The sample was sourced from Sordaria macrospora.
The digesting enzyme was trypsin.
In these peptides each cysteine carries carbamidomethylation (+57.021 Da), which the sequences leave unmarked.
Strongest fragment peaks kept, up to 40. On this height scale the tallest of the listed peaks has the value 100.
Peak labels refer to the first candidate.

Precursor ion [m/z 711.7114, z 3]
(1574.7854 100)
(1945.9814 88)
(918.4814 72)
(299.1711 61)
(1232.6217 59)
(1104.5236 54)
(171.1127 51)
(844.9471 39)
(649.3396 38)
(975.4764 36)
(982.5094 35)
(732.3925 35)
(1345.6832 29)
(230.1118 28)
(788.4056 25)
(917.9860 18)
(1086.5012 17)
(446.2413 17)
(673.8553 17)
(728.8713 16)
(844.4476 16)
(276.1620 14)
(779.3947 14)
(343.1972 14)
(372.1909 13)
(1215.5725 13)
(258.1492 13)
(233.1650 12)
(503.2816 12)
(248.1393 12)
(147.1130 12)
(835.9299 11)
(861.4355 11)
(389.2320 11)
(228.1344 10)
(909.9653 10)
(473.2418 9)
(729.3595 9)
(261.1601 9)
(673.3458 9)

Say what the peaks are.
147.1130 [y1] | 389.2320 [y3] | 503.2816 [y4] | 732.3925 [y6] | 861.4355 [y7] | 975.4764 [y8] | 1104.5236 [y9] | 1232.6217 [y10] | 1345.6832 [y11] | 673.3458 [y11++] | 1574.7854 [y13] | 844.4476 [y14++] | 917.9860 [y15++] | 171.1127 [b2] | 299.1711 [b3] | 446.2413 [b4] | 258.1492 [y2-H2O] | 1086.5012 [y9-H2O] | 1215.5725 [y10-NH3] | 728.8713 [y12-NH3++] | 779.3947 [y13-NH3++] | 835.9299 [y14-NH3++] | 1945.9814 [y16-NH3] | 228.1344 [VQ internal] | 230.1118 [TQ internal] | 233.1650 [FI-CO internal] | 261.1601 [FI internal] | 343.1972 [ITQ internal] | 372.1909 [KEN internal]

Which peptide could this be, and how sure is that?
AVQFITQLKENETQNIEK
P(correct): 99%

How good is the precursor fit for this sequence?
Against the calculated m/z of 711.7111, the error is +0.5 ppm.

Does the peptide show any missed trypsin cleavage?
1 in total, after K9.

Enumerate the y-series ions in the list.
y1, y3, y4, y6, y7, y8, y9, y10, y11, y13, y14 and y15.